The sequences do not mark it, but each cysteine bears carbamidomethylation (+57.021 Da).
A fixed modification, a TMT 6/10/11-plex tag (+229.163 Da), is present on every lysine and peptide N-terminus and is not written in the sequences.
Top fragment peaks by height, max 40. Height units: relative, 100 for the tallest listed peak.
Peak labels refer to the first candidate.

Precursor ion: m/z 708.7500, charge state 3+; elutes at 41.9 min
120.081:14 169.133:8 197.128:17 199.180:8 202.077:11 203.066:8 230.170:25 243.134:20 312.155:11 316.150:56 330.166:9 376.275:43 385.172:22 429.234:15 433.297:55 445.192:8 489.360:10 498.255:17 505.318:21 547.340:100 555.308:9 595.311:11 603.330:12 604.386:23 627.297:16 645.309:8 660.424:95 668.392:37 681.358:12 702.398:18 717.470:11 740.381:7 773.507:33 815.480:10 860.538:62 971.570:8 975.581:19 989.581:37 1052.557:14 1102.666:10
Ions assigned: y1 at 376.275 | y2 at 505.318 | y3 at 604.386 | y4 at 717.470 | b3 at 555.308 | b4 at 668.392 | b8 at 1052.557 | whole tag at 230.170
Plausible peptides: {"NPNIPTGEIELLVEK": "50%", "NPNIPTGEIEILVEK": "50%"}
Measured neutral mass: 2123.228 Da

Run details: The material is from Chryseobacterium sp. P567. Sample details: strain: WX1; material: cells; time: 24 h; medium: doxycycline degradation medium. Protease: trypsin. Precursors were fragmented using HCD; instrument: Orbitrap Exploris 480.